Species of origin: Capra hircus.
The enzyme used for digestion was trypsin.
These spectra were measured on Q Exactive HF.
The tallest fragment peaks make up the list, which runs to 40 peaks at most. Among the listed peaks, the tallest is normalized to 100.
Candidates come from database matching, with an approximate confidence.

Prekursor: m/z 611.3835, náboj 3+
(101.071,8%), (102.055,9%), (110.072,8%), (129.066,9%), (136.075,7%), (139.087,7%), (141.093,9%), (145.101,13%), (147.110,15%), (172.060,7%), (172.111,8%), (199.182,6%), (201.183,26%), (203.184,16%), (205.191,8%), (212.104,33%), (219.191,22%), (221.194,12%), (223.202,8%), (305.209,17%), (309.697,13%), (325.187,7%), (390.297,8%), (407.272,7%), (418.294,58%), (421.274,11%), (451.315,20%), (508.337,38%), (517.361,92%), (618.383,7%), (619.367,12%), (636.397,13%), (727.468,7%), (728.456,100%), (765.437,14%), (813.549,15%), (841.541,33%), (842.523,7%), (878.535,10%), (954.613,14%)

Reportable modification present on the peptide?
Yes. Mods: an iTRAQ 8-plex tag on the N-terminus and an iTRAQ 8-plex tag on K11.

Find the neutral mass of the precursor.
Computed: 1831.129 Da. Method: (m/z − 1.00728) × 3.

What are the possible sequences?
[iTRAQ8plex]-IVPNILLEQGK[iTRAQ8plex] (prob. 99%)

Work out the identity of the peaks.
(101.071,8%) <Imm-Q>, (102.055,9%) <Imm-E>, (110.072,8%) <none>, (129.066,9%) <none>, (136.075,7%) <none>, (139.087,7%) <none>, (141.093,9%) <none>, (145.101,13%) <none>, (147.110,15%) <none>, (172.060,7%) <none>, (172.111,8%) <none>, (199.182,6%) <none>, (201.183,26%) <none>, (203.184,16%) <none>, (205.191,8%) <none>, (212.104,33%) <int(PN)>, (219.191,22%) <none>, (221.194,12%) <none>, (223.202,8%) <none>, (305.209,17%) <whole tag>, (309.697,13%) <none>, (325.187,7%) <int(PNI)>, (390.297,8%) <a1>, (407.272,7%) <none>, (418.294,58%) <b1>, (421.274,11%) <none>, (451.315,20%) <y1>, (508.337,38%) <y2>, (517.361,92%) <b2>, (618.383,7%) <y3-H2O>, (619.367,12%) <y3-NH3>, (636.397,13%) <y3>, (727.468,7%) <none>, (728.456,100%) <b4>, (765.437,14%) <y4>, (813.549,15%) <a5>, (841.541,33%) <b5>, (842.523,7%) <none>, (878.535,10%) <none>, (954.613,14%) <none>

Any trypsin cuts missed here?
No site was missed.

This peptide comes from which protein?
Citrate synthase (A0A8C2SIP0), residues 480 to 490 (not unique: other genes encoding it, 5).

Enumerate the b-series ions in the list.
b1, b2, b4 and b5.